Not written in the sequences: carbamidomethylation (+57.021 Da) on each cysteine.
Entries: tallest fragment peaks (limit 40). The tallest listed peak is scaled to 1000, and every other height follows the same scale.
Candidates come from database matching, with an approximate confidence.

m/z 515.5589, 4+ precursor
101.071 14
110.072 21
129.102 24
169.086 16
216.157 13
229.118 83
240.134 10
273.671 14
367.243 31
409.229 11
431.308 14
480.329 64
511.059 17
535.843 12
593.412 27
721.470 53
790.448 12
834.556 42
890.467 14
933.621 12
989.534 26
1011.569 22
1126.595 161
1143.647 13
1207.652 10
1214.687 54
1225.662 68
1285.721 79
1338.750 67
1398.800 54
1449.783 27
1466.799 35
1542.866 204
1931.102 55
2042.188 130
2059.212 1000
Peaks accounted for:
ion	m/z
y3 +KRK	431.308
y3++	216.157
y4++ +D	273.671
y7 +SQE	890.467
y8 +V	989.534
y9 +H	1126.595
y10 +V	1225.662
y10+++	409.229
y11 +L	1338.750
y12 +Q	1466.799
y13++ +L	790.448
b3 +RPL	367.243
b4 +I	480.329
b5 +L	593.412
b6 +Q	721.470
b7 +L	834.556
b8 +V	933.621
b9++ +H	535.843
y1-H2O	129.102
y10-H2O	1207.652
y12-NH3	1449.783
precursor-H2O++++	511.059
precursor	2059.212
imm. Q	101.071
imm. H	110.072
Possible sequences: {"RPLILQLVHVSQEDKRK": "almost certain, 99%"}
Modified residues: none; Formula: C91H159N29O25; Precursor error: +0.1 ppm; Matched intensity: 71%; Precursor neutral mass: 2058.206 Da; Order taken from the database: R1-L3, S11-E13, K15-K17

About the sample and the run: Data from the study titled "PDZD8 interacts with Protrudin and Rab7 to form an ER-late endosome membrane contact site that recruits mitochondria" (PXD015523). Sample origin: Homo sapiens. Recorded for this sample: strain: HCT116; material: cells; treatment: DSP crosslinking; extract: immunoprecipitation, on-bead tryptic digest. Proteolysis: trypsin. Data acquired on Q Exactive Plus. Multiply charged fragments may be listed at their singly charged m/z, since the data were charge-deconvoluted.